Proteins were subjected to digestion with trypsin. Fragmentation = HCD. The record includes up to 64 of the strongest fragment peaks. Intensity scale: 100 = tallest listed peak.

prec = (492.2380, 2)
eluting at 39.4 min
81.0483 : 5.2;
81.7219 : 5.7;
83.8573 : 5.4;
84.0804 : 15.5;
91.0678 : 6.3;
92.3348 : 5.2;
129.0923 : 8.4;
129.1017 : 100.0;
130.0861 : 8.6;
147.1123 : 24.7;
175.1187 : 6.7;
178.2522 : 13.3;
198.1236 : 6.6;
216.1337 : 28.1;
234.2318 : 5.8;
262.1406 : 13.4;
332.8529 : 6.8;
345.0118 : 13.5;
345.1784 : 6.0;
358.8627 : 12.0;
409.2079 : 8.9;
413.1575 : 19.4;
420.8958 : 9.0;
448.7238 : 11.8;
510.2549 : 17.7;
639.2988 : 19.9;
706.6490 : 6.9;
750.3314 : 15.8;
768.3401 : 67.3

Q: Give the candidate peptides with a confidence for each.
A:
- SKEETFDK (very high, 99%)

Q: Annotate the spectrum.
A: [(84.0804, "imm K-NH3"), (129.1017, "y1-H2O"), (130.0861, "y1-NH3"), (147.1123, "y1"), (198.1236, "b2-H2O"), (216.1337, "b2"), (262.1406, "y2"), (345.1784, "b3"), (409.2079, "y3"), (448.7238, "y7++"), (510.2549, "y4"), (639.2988, "y5"), (750.3314, "y6-H2O"), (768.3401, "y6")]

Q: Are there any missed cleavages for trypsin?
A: 1 in total, after K2.

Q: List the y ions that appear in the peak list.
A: y1, y2, y3, y4, y5, y6 and y7.

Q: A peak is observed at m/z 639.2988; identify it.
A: The peak at m/z 639.2988 comes from y5, that is, the last 5 residues (ETFDK), charge 1+.

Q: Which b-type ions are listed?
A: b2 and b3.